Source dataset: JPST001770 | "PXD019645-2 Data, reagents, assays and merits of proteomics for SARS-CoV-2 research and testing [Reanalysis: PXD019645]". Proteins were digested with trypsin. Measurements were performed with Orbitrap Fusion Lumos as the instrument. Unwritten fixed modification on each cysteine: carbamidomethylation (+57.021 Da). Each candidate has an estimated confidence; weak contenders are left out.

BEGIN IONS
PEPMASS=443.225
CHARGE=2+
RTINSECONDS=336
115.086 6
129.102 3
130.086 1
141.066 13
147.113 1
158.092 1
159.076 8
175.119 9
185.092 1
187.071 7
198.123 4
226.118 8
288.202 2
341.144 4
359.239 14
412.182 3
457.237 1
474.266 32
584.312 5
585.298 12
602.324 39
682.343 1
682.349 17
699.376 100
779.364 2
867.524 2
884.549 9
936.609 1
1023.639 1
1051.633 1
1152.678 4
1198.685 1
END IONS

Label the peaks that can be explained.
175.119: y1 +R, 288.202: y2 +L, 359.239: y3 +A, 474.266: y4 +D, 602.324: y5 +Q, 699.376: y6 +P, 187.071: b2 +AD, 412.182: b4 +PQ, 158.092: y1-NH3, 457.237: y4-NH3, 584.312: y5-H2O, 585.298: y5-NH3, 682.349: y6-NH3, 159.076: a2, 198.123: internal PQ-CO, 226.118: internal PQ, 341.144: internal DPQ

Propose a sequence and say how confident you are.
- ADPQDALR (0.99)